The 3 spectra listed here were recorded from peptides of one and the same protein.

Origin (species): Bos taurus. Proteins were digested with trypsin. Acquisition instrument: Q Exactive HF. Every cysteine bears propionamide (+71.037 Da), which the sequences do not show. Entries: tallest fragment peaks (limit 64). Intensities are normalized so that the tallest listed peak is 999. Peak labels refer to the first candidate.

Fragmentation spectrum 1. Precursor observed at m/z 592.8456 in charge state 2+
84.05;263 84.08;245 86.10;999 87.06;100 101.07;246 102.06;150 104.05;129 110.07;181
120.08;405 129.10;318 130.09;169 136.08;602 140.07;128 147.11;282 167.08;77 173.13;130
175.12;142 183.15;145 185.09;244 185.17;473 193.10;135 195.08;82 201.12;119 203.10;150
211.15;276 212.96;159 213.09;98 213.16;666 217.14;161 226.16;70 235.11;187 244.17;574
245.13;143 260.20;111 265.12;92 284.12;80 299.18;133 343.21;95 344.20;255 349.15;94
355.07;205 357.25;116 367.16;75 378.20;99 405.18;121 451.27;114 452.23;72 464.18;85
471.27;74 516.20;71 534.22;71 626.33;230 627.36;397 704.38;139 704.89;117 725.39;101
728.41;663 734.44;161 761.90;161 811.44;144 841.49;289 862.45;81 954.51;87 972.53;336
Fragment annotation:
86.10 → immonium L/I
213.16 → b2
728.41 → y7
185.17 → a2
627.36 → y6
972.53 → y9
841.49 → y8
84.05 → immonium Q-NH3
344.20 → b3
101.07 → immonium Q
175.12 → y1
104.05 → immonium M
343.21 → y3
954.51 → y9-H2O
471.27 → y4
Interpretation: VLMLTGVQPAR
Confidence in the match: very high, 99%

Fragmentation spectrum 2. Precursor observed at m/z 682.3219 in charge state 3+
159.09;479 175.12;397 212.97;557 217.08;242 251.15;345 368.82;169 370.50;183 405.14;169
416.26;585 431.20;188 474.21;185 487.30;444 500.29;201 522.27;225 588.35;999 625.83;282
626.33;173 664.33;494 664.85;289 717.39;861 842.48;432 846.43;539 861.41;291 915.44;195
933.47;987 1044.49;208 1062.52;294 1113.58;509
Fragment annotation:
588.35 → y6
933.47 → y9
717.39 → y7
416.26 → y4
846.43 → y8
159.09 → immonium W
487.30 → y5
175.12 → y1
1062.52 → y10
217.08 → b2
1044.49 → y10-H2O
915.44 → y9-H2O
Interpretation: ESHKDLSWESEETAAAVR
Confidence in the match: very high, 99%

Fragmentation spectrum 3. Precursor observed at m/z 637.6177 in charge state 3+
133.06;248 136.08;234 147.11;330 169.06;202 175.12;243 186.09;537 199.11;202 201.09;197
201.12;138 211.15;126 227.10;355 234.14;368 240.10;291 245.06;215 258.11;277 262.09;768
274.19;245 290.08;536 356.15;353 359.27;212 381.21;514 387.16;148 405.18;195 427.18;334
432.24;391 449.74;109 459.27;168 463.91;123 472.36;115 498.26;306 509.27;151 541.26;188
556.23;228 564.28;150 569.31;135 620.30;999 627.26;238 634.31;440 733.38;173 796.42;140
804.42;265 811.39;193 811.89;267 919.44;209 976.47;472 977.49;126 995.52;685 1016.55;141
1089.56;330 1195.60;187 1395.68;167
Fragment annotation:
262.09 → a2
995.52 → y9
290.08 → b2
432.24 → y4
234.14 → y2
356.15 → internal-PEE
427.18 → internal-PEEA
147.11 → y1
498.26 → y9++
811.89 → y15++ isotope
627.26 → internal-PEEAEA
556.23 → internal-PEEAE
811.39 → y15++
541.26 → y15+++
1195.60 → y11
1395.68 → y13
564.28 → internal-PTDLH
569.31 → y5
977.49 → y9-H2O
449.74 → y8++
Interpretation: DCPEEAEAPTDLHPTSK
Confidence in the match: very high, 99%

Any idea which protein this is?
Solute carrier family 13 (Sodium-dependent dicarboxylate transporter), member 3 (SLC13A3, A1A4I3).

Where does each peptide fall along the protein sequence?
VLMLTGVQPAR (116-126), ESHKDLSWESEETAAAVR (167-184), DCPEEAEAPTDLHPTSK (205-221).

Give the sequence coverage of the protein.
46 of 602 amino acid residues (8%).